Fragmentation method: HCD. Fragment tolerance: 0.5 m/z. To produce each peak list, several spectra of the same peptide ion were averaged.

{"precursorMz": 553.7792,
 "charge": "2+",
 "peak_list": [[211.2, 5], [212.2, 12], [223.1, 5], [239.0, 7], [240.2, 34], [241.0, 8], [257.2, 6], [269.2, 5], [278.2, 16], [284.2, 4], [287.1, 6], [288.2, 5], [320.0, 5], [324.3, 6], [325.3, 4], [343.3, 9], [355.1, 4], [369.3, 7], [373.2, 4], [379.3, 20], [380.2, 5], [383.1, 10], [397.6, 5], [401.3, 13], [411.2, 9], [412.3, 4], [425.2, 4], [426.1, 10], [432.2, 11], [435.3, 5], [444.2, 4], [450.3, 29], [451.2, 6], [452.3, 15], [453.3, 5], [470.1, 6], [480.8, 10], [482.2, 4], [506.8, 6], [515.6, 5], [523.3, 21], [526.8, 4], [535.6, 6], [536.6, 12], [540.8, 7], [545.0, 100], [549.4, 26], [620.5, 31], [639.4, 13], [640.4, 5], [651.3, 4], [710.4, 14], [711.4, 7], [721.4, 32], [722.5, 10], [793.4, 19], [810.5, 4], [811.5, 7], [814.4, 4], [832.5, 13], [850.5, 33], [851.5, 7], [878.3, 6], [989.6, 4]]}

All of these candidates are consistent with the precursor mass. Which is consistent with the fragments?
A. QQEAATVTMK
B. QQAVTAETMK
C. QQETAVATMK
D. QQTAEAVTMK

C fits best. Totals of matched b and y ions: 7 for A, 5 for B, 9 for C and 6 for D.

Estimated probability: 0.99
Ion assignments:
m/z 278.2: y2
m/z 379.3: y3
m/z 450.3: y4
m/z 549.4: y5
m/z 620.5: y6
m/z 721.4: y7
m/z 850.5: y8
m/z 426.1: y8^2
m/z 257.2: b2
m/z 832.5: y8-H2O
m/z 240.2: b2-NH3
m/z 369.3: b3-NH3
m/z 639.4: b6-H2O
m/z 710.4: b7-H2O
m/z 811.5: b8-H2O
m/z 545.0: precursor-H2O^2
m/z 380.2: y3 isotope
m/z 451.2: y4 isotope
m/z 722.5: y7 isotope
m/z 851.5: y8 isotope